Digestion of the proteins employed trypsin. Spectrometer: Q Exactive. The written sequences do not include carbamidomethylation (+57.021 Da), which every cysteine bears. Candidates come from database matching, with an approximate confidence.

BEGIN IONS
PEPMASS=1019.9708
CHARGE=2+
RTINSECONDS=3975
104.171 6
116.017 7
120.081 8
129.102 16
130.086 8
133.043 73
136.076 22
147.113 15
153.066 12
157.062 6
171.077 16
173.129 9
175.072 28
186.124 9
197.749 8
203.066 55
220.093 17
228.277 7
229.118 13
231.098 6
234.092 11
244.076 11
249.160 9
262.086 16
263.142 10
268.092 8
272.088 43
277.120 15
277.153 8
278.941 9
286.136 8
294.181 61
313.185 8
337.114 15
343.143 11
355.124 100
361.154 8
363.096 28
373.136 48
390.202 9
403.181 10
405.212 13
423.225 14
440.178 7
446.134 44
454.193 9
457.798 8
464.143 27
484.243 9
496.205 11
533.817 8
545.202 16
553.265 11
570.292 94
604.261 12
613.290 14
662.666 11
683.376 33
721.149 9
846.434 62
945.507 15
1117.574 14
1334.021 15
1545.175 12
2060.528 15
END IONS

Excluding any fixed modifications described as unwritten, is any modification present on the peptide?
No modifications to list.

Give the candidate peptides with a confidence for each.
SDCTVETETAVYIFEFK
Confidence in the match: secure

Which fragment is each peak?
imm(F) 120.08, y1-H2O+ 129.10, y1-NH3+ 130.09, imm(C(cam)) 133.04, imm(Y) 136.08, y1+ 147.11, a2+ 175.07, b2+ 203.07, VE internal 229.12, ET internal 231.10, CT-CO internal 234.09, CT-H2O internal 244.08, CT internal 262.09, FE internal 277.12, y2-NH3+ 277.15, y2+ 294.18, CTV-H2O internal 343.14, CTV internal 361.15, b3+ 363.10, IFE internal 390.20, TETA internal 403.18, y3-H2O+ 405.21, y3+ 423.23, b4-H2O+ 446.13, b4+ 464.14, b5-H2O+ 545.20, y4-NH3+ 553.27, y4+ 570.29, y5+ 683.38, y6+ 846.43, y7+ 945.51

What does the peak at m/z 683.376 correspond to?
It is y5+ at m/z 683.376: the last 5 residues (IFEFK), charge 1+.

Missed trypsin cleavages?
No, none.